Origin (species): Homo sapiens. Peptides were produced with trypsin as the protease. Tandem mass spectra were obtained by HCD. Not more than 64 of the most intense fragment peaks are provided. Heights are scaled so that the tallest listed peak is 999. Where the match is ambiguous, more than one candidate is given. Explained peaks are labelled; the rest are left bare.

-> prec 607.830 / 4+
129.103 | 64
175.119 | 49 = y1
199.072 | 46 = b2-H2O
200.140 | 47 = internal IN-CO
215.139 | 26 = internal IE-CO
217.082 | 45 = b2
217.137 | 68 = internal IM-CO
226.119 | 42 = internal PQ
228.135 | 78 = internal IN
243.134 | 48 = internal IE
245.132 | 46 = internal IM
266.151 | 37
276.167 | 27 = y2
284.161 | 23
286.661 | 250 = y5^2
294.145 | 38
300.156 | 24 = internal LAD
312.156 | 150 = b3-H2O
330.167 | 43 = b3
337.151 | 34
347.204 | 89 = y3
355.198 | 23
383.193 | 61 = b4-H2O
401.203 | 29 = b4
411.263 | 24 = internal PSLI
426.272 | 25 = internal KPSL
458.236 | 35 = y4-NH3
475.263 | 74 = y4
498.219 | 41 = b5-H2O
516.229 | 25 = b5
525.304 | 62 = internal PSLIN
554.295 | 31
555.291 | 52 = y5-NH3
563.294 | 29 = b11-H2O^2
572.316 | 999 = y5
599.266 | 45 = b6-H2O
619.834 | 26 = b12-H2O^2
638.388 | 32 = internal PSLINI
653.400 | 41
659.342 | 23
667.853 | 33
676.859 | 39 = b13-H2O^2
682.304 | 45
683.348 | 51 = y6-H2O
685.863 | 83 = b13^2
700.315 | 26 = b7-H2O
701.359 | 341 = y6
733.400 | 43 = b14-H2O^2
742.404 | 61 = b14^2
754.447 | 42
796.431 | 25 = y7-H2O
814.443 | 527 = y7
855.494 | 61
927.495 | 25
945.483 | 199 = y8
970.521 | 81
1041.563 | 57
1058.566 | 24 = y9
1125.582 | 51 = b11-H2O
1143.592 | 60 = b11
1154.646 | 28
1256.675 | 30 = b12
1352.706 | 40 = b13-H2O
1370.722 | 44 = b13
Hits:
#1 Q(deam)SLADTTKPSLINIMIEPQATR (confidence 90%)
Mods: deamidation on Q1
Formula: C104H178N28O36S
Intensity explained: 86%
Protein match: 2-hydroxyacyl-CoA lyase 1 (HACL1, Q9UJ83)
Residues: 544-565
Neutral mass: 2427.291 Da